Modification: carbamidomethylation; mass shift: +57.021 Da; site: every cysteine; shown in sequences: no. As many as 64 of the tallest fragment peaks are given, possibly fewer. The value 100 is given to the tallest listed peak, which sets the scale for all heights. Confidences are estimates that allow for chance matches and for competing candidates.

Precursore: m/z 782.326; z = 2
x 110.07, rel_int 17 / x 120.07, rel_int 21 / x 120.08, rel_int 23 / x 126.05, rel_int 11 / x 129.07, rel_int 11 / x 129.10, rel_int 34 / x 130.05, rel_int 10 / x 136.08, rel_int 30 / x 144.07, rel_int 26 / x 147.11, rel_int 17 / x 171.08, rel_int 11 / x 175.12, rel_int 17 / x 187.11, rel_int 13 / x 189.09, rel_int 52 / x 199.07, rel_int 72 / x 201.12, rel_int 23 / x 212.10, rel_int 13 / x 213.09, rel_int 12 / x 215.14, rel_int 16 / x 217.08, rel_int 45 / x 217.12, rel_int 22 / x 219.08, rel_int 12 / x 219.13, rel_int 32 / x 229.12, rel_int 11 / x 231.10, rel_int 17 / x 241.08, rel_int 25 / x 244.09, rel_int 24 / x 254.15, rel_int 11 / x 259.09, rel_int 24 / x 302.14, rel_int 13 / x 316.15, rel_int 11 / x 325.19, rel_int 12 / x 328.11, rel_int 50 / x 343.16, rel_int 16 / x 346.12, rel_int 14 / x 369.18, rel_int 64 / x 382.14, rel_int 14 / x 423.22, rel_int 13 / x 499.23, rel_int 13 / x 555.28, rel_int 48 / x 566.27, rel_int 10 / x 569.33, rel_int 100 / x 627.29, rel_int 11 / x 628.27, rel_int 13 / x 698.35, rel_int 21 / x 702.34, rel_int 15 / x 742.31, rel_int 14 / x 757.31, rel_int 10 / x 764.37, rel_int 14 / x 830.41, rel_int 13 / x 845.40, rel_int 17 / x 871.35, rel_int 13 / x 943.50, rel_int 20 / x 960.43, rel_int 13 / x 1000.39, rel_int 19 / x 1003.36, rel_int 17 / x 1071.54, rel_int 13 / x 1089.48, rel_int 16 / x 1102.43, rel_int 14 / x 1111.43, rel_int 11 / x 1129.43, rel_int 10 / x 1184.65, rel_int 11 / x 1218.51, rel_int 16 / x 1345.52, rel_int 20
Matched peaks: 120.07: y1 +T, 219.13: y2 +V, 698.35: y6, 845.40: y7 +F, 960.43: y8 +D, 1089.48: y9 +E, 1218.51: y10 +E, 217.08: b2 +DT, 346.12: b3 +E, 1003.36: b8, 1102.43: b9 +V, 1345.52: b11 +DQ, 201.12: y2-H2O, 199.07: b2-H2O, 328.11: b3-H2O, 189.09: a2, 343.16: internal VDQ, 499.23: internal DFHV, 110.07: immonium H, 120.08: immonium F
Best match: DTEEEDFHVDQVT (prob. 0.99)
Calculated mass: 1562.6373 Da; Share of listed intensity explained: 38%; Cleavages seen: 10 of 12; From protein: Alpha-1-antitrypsin (SERPINA1, P01009); Organism: Homo sapiens; Observed mass: 1562.637 Da; Termini: one end was not made by the enzyme

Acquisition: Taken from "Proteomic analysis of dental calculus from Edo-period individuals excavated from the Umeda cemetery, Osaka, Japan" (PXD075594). Sample origin: Homo sapiens. Recorded for this sample: material: dental calculus (archaeological). Protein cleavage by trypsin. Fragmentation by HCD; spectra measured on Q Exactive Plus.